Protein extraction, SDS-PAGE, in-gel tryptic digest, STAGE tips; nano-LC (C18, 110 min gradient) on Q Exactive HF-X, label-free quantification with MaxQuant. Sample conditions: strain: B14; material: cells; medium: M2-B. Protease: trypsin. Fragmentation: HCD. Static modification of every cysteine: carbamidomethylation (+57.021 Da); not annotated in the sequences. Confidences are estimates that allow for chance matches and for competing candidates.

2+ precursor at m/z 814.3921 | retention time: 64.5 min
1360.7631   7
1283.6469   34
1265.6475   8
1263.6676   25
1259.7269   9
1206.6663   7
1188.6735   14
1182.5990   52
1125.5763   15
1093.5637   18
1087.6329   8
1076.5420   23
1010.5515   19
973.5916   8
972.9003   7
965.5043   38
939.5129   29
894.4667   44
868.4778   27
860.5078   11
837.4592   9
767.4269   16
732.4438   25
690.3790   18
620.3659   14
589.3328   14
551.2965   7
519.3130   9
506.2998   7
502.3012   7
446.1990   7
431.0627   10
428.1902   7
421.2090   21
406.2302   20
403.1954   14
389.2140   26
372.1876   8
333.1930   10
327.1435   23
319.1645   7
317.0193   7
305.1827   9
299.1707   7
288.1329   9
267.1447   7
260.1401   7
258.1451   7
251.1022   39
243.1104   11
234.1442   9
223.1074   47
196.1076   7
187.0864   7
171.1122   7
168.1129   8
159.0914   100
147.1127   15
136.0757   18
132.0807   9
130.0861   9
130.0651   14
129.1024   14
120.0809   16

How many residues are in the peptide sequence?
Residues: 16.

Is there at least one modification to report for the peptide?
No, none.

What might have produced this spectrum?
#1 GTWTGDAATFTLTASK	90%

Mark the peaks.
imm F 120.08
y1-H2O 129.10
y1-NH3 130.09
y1 147.11
imm W 159.09
y2 234.14
internal-TW-CO 260.14
internal-TW 288.13
y3 305.18
b3-H2O 327.14
y4 406.23
internal-ATFT 421.21
b4-H2O 428.19
b4 446.20
y5 519.31
y6 620.37
y7 767.43
y8 868.48
y9 939.51
y10 1010.55
y11 1125.58
y12 1182.60
y13-H2O 1265.65
y13 1283.65

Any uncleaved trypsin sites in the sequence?
There are none.